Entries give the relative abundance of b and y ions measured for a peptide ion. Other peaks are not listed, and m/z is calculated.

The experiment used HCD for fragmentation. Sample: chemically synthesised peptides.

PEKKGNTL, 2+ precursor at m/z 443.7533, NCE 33
132.102[27] = y1
227.103[61] = b2
233.150[29] = y2
327.682[8] = b6++
355.198[19] = b3
378.206[44] = b7++
395.227[3] = y7++
483.293[8] = b4
532.309[49] = y5
540.314[11] = b5
654.357[24] = b6
660.404[100] = y6
755.405[13] = b7
789.446[99] = y7

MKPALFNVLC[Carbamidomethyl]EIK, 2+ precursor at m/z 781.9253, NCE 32
147.113[20] = y1
260.143[27] = b2
260.197[17] = y2
357.195[5] = b3
389.239[8] = y3
541.317[2] = b5
549.270[30] = y4
652.358[69] = y11++
662.354[40] = y5
716.405[11] = y12++
761.423[18] = y6
875.466[43] = y7
901.496[2] = b8
1014.581[3] = b9
1022.534[62] = y8
1135.618[40] = y9
1174.611[2] = b10
1206.655[27] = y10
1303.708[100] = y11

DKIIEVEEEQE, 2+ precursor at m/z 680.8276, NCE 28
148.060[81] = y1
244.129[38] = b2
276.119[96] = y2
357.213[62] = b3
405.162[25] = y3
470.297[96] = b4
478.750[4] = b8++
534.204[10] = y4
543.272[4] = b9++
599.340[58] = b5
663.247[25] = y5
698.408[100] = b6
762.315[12] = y6
827.451[44] = b7
891.358[8] = y7
956.494[48] = b8
1085.536[44] = b9
1213.595[12] = b10

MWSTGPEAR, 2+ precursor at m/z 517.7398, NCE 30
175.119[3] = y1
246.156[6] = y2
318.127[21] = b2
405.159[2] = b3
472.251[7] = y4
529.273[16] = y5
630.321[20] = y6
717.353[100] = y7
903.432[16] = y8

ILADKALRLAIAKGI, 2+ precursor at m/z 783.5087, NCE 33
227.175[71] = b2
298.213[20] = b3
317.218[70] = y3
388.255[45] = y4
413.239[20] = b4
501.340[10] = y5
533.343[42] = b10++
577.393[28] = y11++
589.885[16] = b11++
625.403[39] = b12++
670.425[36] = y13++
689.451[100] = b13++
717.961[66] = b14++
726.967[56] = y14++
841.562[14] = y8
881.557[16] = b8
954.646[23] = y9
1025.683[37] = y10
1065.678[42] = b10
1153.778[17] = y11
1178.762[70] = b11
1249.799[85] = b12
1268.805[17] = y12
1339.842[41] = y13

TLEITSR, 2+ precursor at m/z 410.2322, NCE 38
175.119[31] = y1
215.139[49] = b2
262.151[10] = y2
344.182[5] = b3
363.199[26] = y3
476.283[48] = y4
605.325[100] = y5
718.409[7] = y6

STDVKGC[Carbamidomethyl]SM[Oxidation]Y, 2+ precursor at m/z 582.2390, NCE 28
182.081[44] = y1
189.087[66] = b2
304.114[44] = b3
329.117[25] = y2
374.668[2] = b7++
403.182[26] = b4
416.149[14] = y3
418.184[7] = b8++
488.199[2] = y8++
491.702[15] = b9++
531.277[3] = b5
538.723[7] = y9++
576.179[2] = y4
588.299[4] = b6
633.201[14] = y5
748.329[24] = b7
761.296[49] = y6
835.361[37] = b8
860.364[28] = y7
975.391[100] = y8
982.397[39] = b9
1076.439[3] = y9

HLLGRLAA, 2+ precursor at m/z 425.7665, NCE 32
161.092[1] = y2
251.150[37] = b2
289.182[4] = b5++
345.724[1] = b6++
364.234[2] = b3
381.243[3] = b7++
430.277[1] = y4
487.299[15] = y5
600.383[100] = y6
713.467[69] = y7

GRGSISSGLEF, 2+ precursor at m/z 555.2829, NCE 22
166.086[48] = y1
295.129[26] = y2
351.680[6] = b8++
408.222[26] = b9++
465.234[2] = y4
471.267[13] = b5
472.743[69] = b10++
552.266[4] = y5
558.299[12] = b6
639.298[5] = y6
645.331[11] = b7
702.353[35] = b8
815.437[100] = b9
944.480[78] = b10

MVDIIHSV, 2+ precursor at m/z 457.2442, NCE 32
118.086[41] = y1
205.118[14] = y2
228.134[18] = y4++
231.116[31] = b2
342.177[100] = y3
346.143[13] = b3
455.261[12] = y4
568.345[10] = y5
683.372[65] = y6
782.441[21] = y7

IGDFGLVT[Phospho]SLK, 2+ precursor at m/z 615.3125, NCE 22
147.113[21] = y1
171.113[32] = b2
260.197[9] = y2
286.140[53] = b3
347.229[13] = y3
433.208[35] = b4
490.230[22] = b5
528.243[35] = y4
603.314[25] = b6
627.311[44] = y5
702.382[16] = b7
740.395[26] = y6
797.417[100] = y7
944.485[54] = y8
1059.512[44] = y9
1116.534[76] = y10

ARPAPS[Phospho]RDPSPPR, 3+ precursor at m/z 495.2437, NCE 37
175.119[16] = y1
228.146[17] = b2
272.172[4] = y2
277.158[8] = y5++
369.224[19] = y3
396.235[12] = b4
412.722[3] = y7++
456.257[8] = y4
493.288[2] = b5
553.309[100] = y5
668.336[5] = y6

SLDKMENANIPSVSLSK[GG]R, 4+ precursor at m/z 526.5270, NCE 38
175.119[18] = y1
201.123[28] = b2
316.150[3] = b3
409.689[3] = b7++
417.257[9] = y2
444.245[4] = b4
445.208[4] = b8++
494.283[24] = y8++
502.229[3] = b9++
504.289[63] = y3
558.771[3] = b10++
575.286[7] = b5
617.373[36] = y4
704.405[100] = y5
803.473[33] = y6
818.371[10] = b7
889.408[14] = b8
890.505[55] = y7
987.558[39] = y8
1003.451[19] = b9
1116.535[4] = b10